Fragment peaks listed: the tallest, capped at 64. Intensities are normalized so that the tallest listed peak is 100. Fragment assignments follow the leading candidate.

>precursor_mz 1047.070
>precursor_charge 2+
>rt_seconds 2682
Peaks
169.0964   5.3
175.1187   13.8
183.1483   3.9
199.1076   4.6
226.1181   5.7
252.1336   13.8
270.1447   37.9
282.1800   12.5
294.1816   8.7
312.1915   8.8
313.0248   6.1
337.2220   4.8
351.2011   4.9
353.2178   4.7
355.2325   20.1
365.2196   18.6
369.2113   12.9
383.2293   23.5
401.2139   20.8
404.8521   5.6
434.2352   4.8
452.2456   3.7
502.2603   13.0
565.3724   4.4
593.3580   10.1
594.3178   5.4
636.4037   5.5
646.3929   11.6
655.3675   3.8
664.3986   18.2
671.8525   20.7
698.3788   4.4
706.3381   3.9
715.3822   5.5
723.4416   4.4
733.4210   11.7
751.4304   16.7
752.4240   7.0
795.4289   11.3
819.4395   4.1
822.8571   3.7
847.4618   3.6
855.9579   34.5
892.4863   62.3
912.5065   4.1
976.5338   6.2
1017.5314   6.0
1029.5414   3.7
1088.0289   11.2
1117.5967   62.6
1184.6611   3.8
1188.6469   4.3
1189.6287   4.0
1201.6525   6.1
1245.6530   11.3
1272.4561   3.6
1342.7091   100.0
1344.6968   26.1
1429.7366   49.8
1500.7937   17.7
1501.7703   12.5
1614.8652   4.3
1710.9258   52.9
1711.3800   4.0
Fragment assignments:
  175.1187 y1 +R
  401.2139 y3 +PE
  502.2603 y4 +T
  698.3788 y6 +PV
  795.4289 y7 +P
  892.4863 y8 +P
  1117.5967 y10 +PQ
  1188.6469 y11 +A
  1245.6530 y12 +G
  1342.7091 y13 +P
  671.8525 y13^2+
  1429.7366 y14 +S
  715.3822 y14^2+
  1500.7937 y15 +A
  1710.9258 y17 +PL
  855.9579 y17^2+
  912.5065 y18^2+ +L
  169.0964 b2 +AP
  270.1447 b3 +T
  383.2293 b4 +L
  593.3580 b6 +PL
  664.3986 b7 +A
  751.4304 b8 +S
  976.5338 b11 +PGA
  1201.6525 b13 +PQ
  847.4618 y17-NH3^2+
  252.1336 b3-H2O
  365.2196 b4-H2O
  646.3929 b7-H2O
  733.4210 b8-H2O
  355.2325 a4
  565.3724 a6
  636.4037 a7
  723.4416 a8
  199.1076 internal PT
  226.1181 internal PQ
  282.1800 internal PLA
  294.1816 internal PPV
  312.1915 internal PTL
  369.2113 internal PLAS
First choice: APTLPLASPGAPQPPPVTPER
ID confidence: 99%
Mods: none; Elemental formula: C95H153N25O28; Share of listed intensity explained: 84%; Protein match: von Willebrand factor C and EGF domain-containing protein (VWCE, Q96DN2); Position in protein: 854-874; Order not shown by the fragments: A1-P2, P5-L6, P12-Q13, P16-V17, P19-E20

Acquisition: The specimen is from Homo sapiens. Ions fragmented via HCD.